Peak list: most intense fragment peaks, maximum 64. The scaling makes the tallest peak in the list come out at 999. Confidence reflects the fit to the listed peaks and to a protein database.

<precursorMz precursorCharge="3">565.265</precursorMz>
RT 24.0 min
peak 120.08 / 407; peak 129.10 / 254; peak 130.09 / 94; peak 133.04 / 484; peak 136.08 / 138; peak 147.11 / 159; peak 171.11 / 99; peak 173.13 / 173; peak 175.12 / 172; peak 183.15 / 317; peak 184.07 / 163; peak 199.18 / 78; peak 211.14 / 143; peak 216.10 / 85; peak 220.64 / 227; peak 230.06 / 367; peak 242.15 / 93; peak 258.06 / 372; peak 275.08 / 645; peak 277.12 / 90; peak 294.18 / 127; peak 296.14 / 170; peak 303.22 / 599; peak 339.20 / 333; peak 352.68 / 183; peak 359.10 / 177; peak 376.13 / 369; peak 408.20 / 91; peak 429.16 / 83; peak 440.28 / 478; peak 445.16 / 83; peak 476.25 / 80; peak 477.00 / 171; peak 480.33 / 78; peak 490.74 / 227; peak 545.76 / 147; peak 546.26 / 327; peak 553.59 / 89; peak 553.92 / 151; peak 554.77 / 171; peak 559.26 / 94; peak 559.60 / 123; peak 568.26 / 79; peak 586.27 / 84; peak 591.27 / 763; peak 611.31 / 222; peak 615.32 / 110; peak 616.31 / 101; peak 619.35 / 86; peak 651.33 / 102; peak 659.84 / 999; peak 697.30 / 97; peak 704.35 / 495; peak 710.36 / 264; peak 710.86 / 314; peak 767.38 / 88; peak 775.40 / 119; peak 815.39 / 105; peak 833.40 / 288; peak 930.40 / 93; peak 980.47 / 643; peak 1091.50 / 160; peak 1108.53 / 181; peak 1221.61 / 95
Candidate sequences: {"C[Carbamidomethyl]NTPLQFELC[Trioxidation]HRK": 0.90}
Mods: carbamidomethylation on C1 and trioxidation on C10
Elemental formula: C70H112N22O23S2
Calculated monoisotopic mass: 1692.7712 Da
Cleavages seen: 12 of 12
Organism: Homo sapiens
Interpreted peaks:
imm F	120.08
y1-H2O	129.10
y1-NH3	130.09
a1	133.04
y1	147.11
int. PL-CO	183.15
int. PL	211.14
int. NT	216.10
y3^2	220.64
int. LQ	242.15
b2-NH3	258.06
b2	275.08
int. FE	277.12
y4^2	296.14
y2	303.22
int. PLQ	339.20
y5^2	352.68
b3-NH3	359.10
b3	376.13
y6-H2O^2	408.20
y3	440.28
int. C[Trioxidation]HR	445.16
y7^2	490.74
y8-H2O^2	545.76
y8-NH3^2	546.26
y8^2	554.77
precursor-H2O^3	559.26
precursor-H2O^3+i	559.60
b5-H2O	568.26
b5	586.27
y4	591.27
y9^2	611.31
int. PLQFE	615.32
y10-NH3^2	651.33
y10^2	659.84
b6-NH3	697.30
y5	704.35
y11^2	710.36
y11^2+i	710.86
y12^2	767.38
y6-H2O	815.39
y6	833.40
y7	980.47
y8-NH3	1091.50
y8	1108.53
y9	1221.61

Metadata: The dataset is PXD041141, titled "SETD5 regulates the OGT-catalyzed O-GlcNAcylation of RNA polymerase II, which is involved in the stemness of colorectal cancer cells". Derived from Homo sapiens. Digestion of the proteins employed trypsin. Instrument: Orbitrap Fusion Lumos (fragmentation by HCD).